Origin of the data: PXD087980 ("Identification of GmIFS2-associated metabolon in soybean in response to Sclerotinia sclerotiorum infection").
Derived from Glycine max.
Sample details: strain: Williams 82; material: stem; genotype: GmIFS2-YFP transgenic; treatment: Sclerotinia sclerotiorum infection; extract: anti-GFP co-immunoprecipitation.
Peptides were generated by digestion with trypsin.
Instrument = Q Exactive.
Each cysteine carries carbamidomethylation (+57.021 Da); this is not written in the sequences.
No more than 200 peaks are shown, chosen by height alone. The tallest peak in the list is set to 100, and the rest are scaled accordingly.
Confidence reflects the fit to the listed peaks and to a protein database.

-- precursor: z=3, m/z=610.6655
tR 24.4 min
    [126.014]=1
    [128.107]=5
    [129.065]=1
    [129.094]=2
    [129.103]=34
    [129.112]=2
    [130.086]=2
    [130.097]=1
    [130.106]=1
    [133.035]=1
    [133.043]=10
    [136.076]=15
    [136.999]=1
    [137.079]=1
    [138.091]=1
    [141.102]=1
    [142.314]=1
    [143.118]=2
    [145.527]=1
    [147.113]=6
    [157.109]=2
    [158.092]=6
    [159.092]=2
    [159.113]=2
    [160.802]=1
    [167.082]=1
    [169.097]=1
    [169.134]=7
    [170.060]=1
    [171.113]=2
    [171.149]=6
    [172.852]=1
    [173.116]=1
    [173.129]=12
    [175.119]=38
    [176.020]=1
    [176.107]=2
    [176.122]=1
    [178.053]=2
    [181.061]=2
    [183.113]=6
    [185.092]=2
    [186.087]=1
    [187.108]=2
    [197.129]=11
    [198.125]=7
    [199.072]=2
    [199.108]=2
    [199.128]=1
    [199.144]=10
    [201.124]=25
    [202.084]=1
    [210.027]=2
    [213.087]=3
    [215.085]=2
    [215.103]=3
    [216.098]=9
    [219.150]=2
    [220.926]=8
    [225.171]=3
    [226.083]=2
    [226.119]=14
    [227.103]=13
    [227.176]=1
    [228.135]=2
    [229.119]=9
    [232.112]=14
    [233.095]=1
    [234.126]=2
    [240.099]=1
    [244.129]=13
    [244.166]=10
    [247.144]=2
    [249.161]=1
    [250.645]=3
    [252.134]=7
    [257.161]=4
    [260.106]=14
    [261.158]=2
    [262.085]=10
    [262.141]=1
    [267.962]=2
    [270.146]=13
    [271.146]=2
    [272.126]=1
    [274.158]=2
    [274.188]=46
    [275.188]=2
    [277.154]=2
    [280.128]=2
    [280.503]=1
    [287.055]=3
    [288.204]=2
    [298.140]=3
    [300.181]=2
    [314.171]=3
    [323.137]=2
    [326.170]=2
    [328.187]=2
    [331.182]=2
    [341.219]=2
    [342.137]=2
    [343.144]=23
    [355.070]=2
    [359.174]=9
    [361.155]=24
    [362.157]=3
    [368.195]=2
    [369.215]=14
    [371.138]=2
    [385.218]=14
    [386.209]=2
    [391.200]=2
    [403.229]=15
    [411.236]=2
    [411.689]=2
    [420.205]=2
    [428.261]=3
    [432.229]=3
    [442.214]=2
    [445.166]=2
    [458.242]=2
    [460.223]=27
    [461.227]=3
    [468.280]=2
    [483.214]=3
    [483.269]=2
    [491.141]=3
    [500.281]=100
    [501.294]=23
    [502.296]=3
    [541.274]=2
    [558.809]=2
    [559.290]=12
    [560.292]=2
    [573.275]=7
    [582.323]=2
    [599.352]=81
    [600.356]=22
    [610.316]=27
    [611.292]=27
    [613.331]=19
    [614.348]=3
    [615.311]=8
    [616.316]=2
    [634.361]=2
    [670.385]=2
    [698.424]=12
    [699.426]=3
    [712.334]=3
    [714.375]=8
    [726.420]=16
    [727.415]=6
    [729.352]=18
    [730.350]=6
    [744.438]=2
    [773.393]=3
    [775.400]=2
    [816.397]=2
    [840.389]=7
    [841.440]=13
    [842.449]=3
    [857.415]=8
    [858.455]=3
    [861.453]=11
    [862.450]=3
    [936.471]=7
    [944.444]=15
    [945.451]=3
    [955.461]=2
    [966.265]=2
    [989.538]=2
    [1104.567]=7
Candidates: {"RIDDILN(deam)KFDPVVER": "good, 95%"}
Bond coverage: 9 of 14
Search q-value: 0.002
Measured neutral mass: 1828.975 Da
Order taken from the database: R1-D3, D4-I5, P11-V12, V13-E14
Peaks accounted for: 129.112 is imm. R, 157.109 is y1-H2O, 158.092 is y1-NH3, 175.119 is y1, 176.122 is y1 M+1, 300.181 is y5(2+), 328.187 is int VVE, 368.195 is b3-NH3, 385.218 is b3, 386.209 is y3-NH3, 391.200 is int N(deam)KF, 403.229 is y3, 483.214 is b4-NH3, 558.809 is b9(2+), 582.323 is y5-NH3, 599.352 is y5, 600.356 is y5 M+1, 613.331 is b5, 698.424 is a6, 699.426 is a6 M+1, 714.375 is y6, 726.420 is b6, 841.440 is b7, 842.449 is b7 M+1, 861.453 is y7, 862.450 is y7 M+1, 989.538 is y8, 1104.567 is y9